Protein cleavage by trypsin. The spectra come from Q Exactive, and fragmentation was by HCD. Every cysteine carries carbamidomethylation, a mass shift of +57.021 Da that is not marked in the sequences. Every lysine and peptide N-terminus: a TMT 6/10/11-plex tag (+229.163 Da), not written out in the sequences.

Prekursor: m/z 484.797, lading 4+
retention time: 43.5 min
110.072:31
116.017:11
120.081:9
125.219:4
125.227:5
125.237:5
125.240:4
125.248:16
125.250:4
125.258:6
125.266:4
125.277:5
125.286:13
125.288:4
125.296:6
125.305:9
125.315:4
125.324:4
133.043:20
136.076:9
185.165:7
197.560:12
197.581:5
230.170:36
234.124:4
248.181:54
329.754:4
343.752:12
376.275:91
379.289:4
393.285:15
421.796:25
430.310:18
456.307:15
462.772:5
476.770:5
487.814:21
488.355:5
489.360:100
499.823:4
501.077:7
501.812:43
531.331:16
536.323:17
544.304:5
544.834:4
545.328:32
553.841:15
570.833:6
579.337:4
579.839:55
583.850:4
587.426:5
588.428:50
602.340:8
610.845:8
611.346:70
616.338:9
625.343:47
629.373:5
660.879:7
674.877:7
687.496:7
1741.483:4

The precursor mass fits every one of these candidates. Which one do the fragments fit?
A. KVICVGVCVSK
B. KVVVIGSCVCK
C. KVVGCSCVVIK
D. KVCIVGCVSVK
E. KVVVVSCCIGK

The answer is C, KVVGCSCVVIK. In terms of matched b and y ions, the counts are 3 for A, 4 for B, 12 for C, 3 for D and 4 for E.

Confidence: 99%
Fragment ions: 133.043 (C(cam) immonium), 230.170 (whole tag), 343.752 (b2++), 376.275 (y1), 393.285 (b3++), 421.796 (b4++), 489.360 (y2), 501.812 (b5++), 536.323 (b6-H2O++), 545.328 (b6++), 587.426 (b1), 588.428 (y3), 616.338 (b7-H2O++), 625.343 (b7++), 674.877 (b8++), 687.496 (y4)